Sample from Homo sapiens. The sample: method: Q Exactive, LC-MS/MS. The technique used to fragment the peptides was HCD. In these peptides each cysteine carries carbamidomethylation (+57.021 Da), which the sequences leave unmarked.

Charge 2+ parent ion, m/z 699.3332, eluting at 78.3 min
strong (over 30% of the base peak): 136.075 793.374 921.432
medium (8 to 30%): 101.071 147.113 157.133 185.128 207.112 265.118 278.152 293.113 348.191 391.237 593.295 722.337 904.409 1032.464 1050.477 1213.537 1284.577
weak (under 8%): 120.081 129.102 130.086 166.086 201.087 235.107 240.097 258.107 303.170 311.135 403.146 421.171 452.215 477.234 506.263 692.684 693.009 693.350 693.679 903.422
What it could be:
  LAYEQAESDIMK, firm
Mods: none
Formula: C60H96N14O22S
Share of listed intensity explained: 93%
Bonds covered: 11 of 11
Measured neutral mass: 1396.652 Da
Order not fixed by the main ion series: none
What each peak is:
ion	m/z
Q immonium	101.071
y1-H2O	129.102
y1-NH3	130.086
Y immonium	136.075
y1	147.113
a2	157.133
b2	185.128
int(AE)	201.087
int(AY-CO)	207.112
int(AY)	235.107
int(EQ-H2O)	240.097
int(EQ)	258.107
int(YE-CO)	265.118
y2	278.152
int(YE)	293.113
b3	348.191
y3	391.237
int(AESD)	403.146
int(YEQ)	421.171
y8-H2O²⁺	452.215
b4	477.234
y4	506.263
y5	593.295
y6	722.337
y7	793.374
y8-H2O	903.422
y8-NH3	904.409
y8	921.432
y9-H2O	1032.464
y9	1050.477
y10	1213.537
y11	1284.577